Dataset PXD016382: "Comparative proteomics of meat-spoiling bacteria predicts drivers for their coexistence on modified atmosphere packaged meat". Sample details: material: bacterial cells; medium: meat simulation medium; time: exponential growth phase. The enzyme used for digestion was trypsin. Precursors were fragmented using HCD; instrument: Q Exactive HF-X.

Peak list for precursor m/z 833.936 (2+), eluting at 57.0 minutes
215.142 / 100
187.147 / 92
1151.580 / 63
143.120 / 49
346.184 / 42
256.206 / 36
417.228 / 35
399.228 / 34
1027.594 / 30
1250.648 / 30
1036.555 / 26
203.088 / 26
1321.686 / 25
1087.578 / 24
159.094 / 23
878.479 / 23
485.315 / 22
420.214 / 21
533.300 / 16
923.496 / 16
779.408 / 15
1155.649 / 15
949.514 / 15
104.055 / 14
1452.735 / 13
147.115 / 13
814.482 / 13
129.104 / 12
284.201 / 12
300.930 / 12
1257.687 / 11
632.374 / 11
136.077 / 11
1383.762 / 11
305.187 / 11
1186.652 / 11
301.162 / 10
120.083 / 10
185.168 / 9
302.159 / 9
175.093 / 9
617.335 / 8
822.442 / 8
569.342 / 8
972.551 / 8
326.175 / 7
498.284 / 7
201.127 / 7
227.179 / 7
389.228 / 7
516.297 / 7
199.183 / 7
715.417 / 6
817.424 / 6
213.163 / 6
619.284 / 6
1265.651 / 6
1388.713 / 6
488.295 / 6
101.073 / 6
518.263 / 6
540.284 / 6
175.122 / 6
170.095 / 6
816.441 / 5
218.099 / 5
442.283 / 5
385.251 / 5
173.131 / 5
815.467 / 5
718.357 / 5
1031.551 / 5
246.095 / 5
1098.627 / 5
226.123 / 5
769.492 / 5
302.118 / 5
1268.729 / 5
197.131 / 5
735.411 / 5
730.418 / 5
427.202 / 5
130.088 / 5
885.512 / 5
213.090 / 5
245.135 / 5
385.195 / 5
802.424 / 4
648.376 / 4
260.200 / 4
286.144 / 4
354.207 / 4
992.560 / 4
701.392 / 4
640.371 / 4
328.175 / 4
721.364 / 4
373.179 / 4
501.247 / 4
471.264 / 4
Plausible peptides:
1) TLMAVDSAVM(ox)VIDSAK | high, 99%
PTMs: oxidation on M10 | Cleavages seen: 13 of 15 | Precursor neutral mass: 1665.857 Da
Labelled peaks: 147.12 y1 | 305.19 y3 | 420.21 y4 | 533.30 y5 | 632.37 y6 | 779.41 y7 | 878.48 y8 | 949.51 y9 | 1036.56 y10 | 1151.58 y11 | 1250.65 y12 | 1321.69 y13 | 1452.74 y14 | 215.14 b2 | 346.18 b3 | 417.23 b4 | 516.30 b5 | 718.36 b7 | 129.10 y1-H2O | 130.09 y1-NH3 | 201.13 y2-NH3 | 814.48 y8-CH4SO | 885.51 y9-CH4SO | 972.55 y10-CH4SO | 1087.58 y11-CH4SO | 1186.65 y12-CH4SO | 1257.69 y13-CH4SO | 197.13 b2-H2O | 328.18 b3-H2O | 498.28 b5-H2O | 187.15 a2 | 389.23 a4 | 488.30 a5 | 175.09 MA-CO internal | 185.17 VI-CO internal | 203.09 MA internal | 213.16 VI internal | 245.14 LM internal | 286.14 AVD internal | 302.16 MAV internal | 373.18 AVDS internal | 104.06 immonium M